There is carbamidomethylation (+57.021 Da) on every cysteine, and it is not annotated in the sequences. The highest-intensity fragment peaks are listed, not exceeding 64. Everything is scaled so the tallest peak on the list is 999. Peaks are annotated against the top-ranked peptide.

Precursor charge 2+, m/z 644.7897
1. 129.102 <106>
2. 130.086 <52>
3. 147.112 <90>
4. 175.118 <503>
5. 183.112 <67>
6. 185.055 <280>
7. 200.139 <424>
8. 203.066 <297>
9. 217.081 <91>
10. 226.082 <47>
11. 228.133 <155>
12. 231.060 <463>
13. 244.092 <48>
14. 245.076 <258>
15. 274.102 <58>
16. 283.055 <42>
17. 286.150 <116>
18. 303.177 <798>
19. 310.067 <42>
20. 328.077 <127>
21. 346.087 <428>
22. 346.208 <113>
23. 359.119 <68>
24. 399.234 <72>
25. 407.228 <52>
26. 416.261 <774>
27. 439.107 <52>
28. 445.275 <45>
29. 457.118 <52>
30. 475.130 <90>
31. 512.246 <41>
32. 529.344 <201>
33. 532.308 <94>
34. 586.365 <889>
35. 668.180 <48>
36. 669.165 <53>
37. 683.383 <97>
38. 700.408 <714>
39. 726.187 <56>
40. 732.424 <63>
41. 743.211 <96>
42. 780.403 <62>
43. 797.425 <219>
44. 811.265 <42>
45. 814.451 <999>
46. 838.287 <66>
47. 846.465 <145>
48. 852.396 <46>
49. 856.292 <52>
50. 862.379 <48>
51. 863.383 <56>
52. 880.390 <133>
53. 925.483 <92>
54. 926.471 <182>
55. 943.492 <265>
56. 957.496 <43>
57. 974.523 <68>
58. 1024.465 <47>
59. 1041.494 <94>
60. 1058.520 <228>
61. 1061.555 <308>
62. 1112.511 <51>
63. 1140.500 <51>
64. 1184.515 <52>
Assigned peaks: {"175.12": "y1", "203.07": "a2", "217.08": "internal-DE-CO", "226.08": "internal-EN-H2O", "231.06": "b2", "244.09": "internal-EN", "245.08": "internal-DE", "286.15": "y2-NH3", "303.18": "y2", "328.08": "b3-H2O", "346.09": "b3", "359.12": "internal-DEN", "399.23": "y3-NH3", "416.26": "y3", "457.12": "b4-H2O", "475.13": "b4", "529.34": "y4", "586.37": "y5", "683.38": "y6-NH3", "700.41": "y6", "743.21": "b7-NH3", "797.43": "y7-NH3", "814.45": "y7", "856.29": "b8-NH3", "925.48": "y8-H2O", "926.47": "y8-NH3", "943.49": "y8", "1041.49": "y9-NH3", "1058.52": "y9"}
Plausible peptides: {"DDDENNGLIQR": "firm"}
Precursor mass error: -3.3 ppm; Bonds covered: 9 of 10; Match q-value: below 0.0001; Organism: Flavobacterium johnsoniae; Neutral mass: 1287.565 Da
Apparently also in the isolation window: NLSQNSLSVAQK/2 at m/z 644.84, with y1 147.11, b2 228.13, y3 346.21, y4 445.28, y5 532.31, y7 732.42, y8 846.47, y9 974.52, y10 1061.56

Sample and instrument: Taxonomy: Flavobacterium johnsoniae UW101. Experimental condition: strain: UW101; extract: SDS-PAGE gel bands, trypsin digest. Protease used: trypsin. Instrument used: Orbitrap Fusion Lumos.